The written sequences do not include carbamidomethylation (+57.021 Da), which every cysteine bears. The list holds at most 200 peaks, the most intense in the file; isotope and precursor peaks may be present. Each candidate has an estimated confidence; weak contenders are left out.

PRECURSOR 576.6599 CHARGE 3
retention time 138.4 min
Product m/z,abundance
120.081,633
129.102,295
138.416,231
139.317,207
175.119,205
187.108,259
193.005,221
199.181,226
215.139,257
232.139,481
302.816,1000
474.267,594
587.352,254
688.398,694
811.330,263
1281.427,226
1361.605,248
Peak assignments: y1 +R at 175.119; y2 +G at 232.139; y4 +LE at 474.267; y5 +L at 587.352; y6 +T at 688.398
Best hit: LKGNTGENLLTLLEGR, 0.90
Mods: none; Calculated mass: 1726.9577 Da; Error: +0.1 ppm; Cleavages seen: 5 of 15; Organism: Proteus mirabilis; Observed mass: 1726.958 Da; Order not shown by the fragments: L1-L10, L13-E14

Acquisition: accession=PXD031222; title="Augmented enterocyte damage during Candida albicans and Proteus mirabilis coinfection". Species listed for the study: Candida albicans and Proteus mirabilis HI4320. Conditions of this sample: strain: HI4320; medium: KBM cell culture medium; treatment: none (unconditioned medium); time: 5 h. enzyme=trypsin. The spectra were recorded on Q Exactive HF.